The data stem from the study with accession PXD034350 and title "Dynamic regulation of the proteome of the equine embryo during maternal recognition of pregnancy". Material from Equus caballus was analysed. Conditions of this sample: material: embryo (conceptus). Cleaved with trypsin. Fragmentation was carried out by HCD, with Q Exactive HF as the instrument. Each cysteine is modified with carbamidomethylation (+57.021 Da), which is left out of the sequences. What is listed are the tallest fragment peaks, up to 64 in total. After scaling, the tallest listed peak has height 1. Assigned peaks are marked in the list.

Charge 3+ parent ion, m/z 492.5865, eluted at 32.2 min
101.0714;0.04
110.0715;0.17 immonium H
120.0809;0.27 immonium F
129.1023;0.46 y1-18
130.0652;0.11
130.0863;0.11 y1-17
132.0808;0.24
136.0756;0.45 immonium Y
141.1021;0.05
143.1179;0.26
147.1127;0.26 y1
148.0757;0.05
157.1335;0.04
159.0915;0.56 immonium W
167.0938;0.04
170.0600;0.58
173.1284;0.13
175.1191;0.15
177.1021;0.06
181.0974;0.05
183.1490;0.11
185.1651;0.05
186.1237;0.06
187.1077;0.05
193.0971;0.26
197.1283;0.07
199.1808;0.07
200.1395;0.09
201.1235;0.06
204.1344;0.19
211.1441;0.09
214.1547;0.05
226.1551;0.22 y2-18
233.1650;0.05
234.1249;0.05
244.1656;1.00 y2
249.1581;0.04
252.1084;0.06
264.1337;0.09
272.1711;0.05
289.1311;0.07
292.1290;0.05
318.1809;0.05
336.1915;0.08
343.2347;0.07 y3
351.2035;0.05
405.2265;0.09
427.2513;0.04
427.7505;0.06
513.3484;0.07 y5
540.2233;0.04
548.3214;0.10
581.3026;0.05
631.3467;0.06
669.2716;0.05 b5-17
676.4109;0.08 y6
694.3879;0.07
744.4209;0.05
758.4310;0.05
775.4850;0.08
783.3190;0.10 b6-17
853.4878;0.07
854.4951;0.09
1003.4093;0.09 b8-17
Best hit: WFNHTNYGLVPK (0.90)
Modified residues: none | Formula: C71H98N18O17 | Calculated monoisotopic mass: 1474.7357 Da | Precursor mass error: +1.3 ppm | Backbone bonds with an ion: 5 of 11 | Protein's organism: Equus caballus | Observed mass: 1474.738 Da | Order taken from the database: W1-N6, G8-L9